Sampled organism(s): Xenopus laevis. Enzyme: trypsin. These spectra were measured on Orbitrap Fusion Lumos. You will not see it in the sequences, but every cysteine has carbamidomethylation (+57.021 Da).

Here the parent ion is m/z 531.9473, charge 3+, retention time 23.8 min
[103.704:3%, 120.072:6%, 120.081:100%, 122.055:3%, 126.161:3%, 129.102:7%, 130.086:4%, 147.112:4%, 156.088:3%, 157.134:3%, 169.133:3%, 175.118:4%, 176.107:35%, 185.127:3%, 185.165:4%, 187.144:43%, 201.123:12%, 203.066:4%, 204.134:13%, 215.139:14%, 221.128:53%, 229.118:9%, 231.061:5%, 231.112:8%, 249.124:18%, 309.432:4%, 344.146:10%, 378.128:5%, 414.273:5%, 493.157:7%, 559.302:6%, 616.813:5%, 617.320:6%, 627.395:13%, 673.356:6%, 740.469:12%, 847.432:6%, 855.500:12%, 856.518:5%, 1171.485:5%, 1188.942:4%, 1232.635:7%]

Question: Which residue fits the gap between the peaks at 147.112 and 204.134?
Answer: The gap equals 57.022 and corresponds to glycine (G), which has a residue mass of 57.021.

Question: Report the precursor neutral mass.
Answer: 1592.820 Da. Working: subtract the proton mass 1.00728 from the m/z, then multiply by 3.

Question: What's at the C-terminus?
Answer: Residue: lysine (K).

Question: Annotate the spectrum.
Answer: 147.112 y1 +K, 204.134 y2 +G, 414.273 y4 +PL, 627.395 y6 +GR, 740.469 y7 +I, 855.500 y8 +D, 559.302 y10^2+ +DF, 1232.635 y11 +D, 616.813 y11^2+, 673.356 y12^2+ +I, 249.124 b2 +FT, 129.102 y1-H2O, 130.086 y1-NH3, 231.112 b2-H2O, 221.128 a2, 187.144 TI-CO internal, 201.123 ID-CO internal, 203.066 DD-CO internal, 215.139 TI internal, 229.118 ID internal, 231.061 DD internal, 344.146 IDD internal, 378.128 DDF internal, 493.157 DDFD internal, 120.081 imm F, 617.320 y11^2+ iso1

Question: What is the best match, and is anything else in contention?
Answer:
1. FTIDDFDIGRPLGK	confident

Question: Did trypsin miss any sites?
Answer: Count: 0.

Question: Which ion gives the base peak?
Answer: The ion imm F gives the peak at m/z 120.081; it corresponds to the immonium ion of phenylalanine.